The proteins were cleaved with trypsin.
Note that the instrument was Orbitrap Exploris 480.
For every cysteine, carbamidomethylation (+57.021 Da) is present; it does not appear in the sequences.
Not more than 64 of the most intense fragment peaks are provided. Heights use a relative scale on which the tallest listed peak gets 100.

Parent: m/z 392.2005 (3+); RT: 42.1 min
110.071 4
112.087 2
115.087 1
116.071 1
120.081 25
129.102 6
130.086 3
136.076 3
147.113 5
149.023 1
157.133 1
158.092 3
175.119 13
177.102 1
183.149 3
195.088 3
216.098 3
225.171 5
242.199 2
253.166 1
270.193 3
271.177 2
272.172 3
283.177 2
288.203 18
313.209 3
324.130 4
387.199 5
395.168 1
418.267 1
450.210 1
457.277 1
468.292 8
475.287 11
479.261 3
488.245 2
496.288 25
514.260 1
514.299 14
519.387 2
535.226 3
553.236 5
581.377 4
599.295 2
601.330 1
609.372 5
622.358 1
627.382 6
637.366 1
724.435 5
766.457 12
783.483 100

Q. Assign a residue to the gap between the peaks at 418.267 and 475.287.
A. Delta = 57.020; match: glycine (G) (residue mass 57.021).

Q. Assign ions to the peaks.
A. 147.113 = y1 | 418.267 = y4 | 475.287 = y5 | 622.358 = y6 | 195.088 = b2 | 324.130 = b3 | 395.168 = b4 | 553.236 = b6 | 129.102 = y1-H2O | 130.086 = y1-NH3 | 457.277 = y5-H2O | 535.226 = b6-H2O | 110.071 = H immonium | 120.081 = F immonium

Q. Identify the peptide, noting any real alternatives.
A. GHEATGFGGTLK
How sure: 99%

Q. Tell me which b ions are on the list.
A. b2, b3, b4 and b6.

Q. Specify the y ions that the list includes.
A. y1, y4, y5 and y6.

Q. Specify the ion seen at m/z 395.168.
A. That peak, m/z 395.168, is b4: the first 4 residues (GHEA), charge 1+.

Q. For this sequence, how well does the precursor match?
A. The expected m/z is 392.1999, making the error +1.6 ppm.